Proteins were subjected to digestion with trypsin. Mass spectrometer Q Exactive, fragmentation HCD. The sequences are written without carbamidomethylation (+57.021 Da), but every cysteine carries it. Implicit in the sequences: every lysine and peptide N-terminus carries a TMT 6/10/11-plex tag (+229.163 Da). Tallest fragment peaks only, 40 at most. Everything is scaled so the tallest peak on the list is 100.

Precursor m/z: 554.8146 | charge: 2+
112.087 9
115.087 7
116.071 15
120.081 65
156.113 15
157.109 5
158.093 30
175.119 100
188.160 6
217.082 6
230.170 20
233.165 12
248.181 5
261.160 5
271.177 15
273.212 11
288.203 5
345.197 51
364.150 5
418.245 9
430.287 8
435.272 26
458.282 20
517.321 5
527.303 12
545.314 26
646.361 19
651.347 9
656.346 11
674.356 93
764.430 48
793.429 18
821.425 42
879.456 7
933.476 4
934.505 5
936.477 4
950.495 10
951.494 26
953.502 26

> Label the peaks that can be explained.
mz,ion
175.119,y1
674.356,b4
120.081,immonium F
345.197,b1
764.430,y6
821.425,b5
158.093,y1-NH3
545.314,b3
435.272,y3
458.282,b2
230.170,tag ion
646.361,a4
793.429,a5
271.177,y2-NH3
527.303,b3-H2O
233.165,int FL-CO
656.346,b4-H2O
651.347,y5
112.087,immonium R-NH3
418.245,y3-NH3
430.287,a2
217.082,int SE
364.150,int SEF
261.160,int FL
288.203,y2
934.505,b6
517.321,a3
157.109,y1-H2O

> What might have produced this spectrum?
DLSEFLR, high

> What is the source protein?
Carboxypeptidase D (Cpd, O89001), residues 935 to 941.

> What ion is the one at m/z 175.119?
The peak at m/z 175.119 is the ion y1, which here means the last residue (R), charge 1+.

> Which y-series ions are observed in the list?
y1, y2, y3, y5 and y6.

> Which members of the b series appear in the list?
b1, b2, b3, b4, b5 and b6.